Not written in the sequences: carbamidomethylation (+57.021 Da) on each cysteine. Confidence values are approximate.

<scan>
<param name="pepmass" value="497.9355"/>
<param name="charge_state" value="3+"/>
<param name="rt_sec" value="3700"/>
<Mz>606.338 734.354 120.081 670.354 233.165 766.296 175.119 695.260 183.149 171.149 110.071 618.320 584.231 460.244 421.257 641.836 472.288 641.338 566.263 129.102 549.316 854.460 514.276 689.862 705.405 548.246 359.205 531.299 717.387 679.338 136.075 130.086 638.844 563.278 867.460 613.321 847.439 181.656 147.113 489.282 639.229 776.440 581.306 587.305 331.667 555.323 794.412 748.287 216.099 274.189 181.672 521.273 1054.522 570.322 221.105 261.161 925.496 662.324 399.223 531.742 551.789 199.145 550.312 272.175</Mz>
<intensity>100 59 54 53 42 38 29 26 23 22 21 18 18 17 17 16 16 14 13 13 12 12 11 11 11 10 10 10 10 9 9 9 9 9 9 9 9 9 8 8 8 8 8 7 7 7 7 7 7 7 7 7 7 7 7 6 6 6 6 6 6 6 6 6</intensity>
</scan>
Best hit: IPGVAEAHVEGSLGR
Estimated probability: 0.99
Other contenders: none
PTMs: none
Error: +0.4 ppm
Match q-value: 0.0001
From protein: Probable cation-transporting ATPase I (ctpI, P9WPS5)
Residues: 113-127
Order taken from the database: G3-V4, G11-G14
Ion assignments: y1 +R (175.12); y5 (489.28); y6 +E (618.32); y7 +V (717.39); y7++ (359.21); y8 +H (854.46); y9 +A (925.50); y10 +E (1054.52); y11++ +A (563.28); y13++ +GV (641.34); y14++ +P (689.86); y14+++ (460.24); b6-H2O (549.32); a2 (183.15); immonium H (110.07); y13++ isotope (641.84)

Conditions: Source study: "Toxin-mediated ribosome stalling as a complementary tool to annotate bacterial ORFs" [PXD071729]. Biological source: Mycobacterium tuberculosis H37Rv. Enzymatic digestion was performed using trypsin. The instrument was Orbitrap Eclipse.